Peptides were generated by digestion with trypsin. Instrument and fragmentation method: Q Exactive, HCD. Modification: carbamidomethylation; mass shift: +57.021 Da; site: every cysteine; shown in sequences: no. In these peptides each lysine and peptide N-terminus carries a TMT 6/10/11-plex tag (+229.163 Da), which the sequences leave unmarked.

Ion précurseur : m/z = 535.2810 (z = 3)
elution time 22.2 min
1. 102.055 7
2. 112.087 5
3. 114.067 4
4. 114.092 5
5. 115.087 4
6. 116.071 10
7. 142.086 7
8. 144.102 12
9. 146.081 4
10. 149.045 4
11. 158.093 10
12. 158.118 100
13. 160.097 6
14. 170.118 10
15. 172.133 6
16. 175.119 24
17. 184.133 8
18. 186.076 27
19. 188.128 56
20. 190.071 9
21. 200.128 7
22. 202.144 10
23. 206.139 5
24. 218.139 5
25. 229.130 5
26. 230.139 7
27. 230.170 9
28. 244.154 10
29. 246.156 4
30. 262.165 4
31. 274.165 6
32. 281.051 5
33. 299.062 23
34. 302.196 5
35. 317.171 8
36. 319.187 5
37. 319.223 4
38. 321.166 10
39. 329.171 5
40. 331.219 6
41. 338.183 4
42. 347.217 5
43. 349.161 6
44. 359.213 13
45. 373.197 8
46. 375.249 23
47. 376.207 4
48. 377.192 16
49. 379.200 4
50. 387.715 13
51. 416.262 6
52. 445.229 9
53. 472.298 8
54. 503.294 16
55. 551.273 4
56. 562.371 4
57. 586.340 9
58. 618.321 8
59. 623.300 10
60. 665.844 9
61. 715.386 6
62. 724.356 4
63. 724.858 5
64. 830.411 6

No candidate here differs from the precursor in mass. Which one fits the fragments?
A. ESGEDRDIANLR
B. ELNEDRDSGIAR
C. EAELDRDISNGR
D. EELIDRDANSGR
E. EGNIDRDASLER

Best fit: B
The b and y ion matches total 3 for A, 14 for B, 3 for C, 3 for D and 3 for E.

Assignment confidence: 0.99
Interpreted peaks: 175.119: y1 | 246.156: y2 | 416.262: y4 | 503.294: y5 | 618.321: y6 | 387.715: y7^2+ | 445.229: y8^2+ | 359.213: b1 | 472.298: b2 | 586.340: b3 | 715.386: b4 | 830.411: b5 | 551.273: b7^2+ | 623.300: b9^2+ | 158.093: y1-NH3 | 229.130: y2-NH3 | 379.200: y7-NH3^2+ | 331.219: a1 | 102.055: immonium E | 112.087: immonium R-NH3 | 230.170: tag ion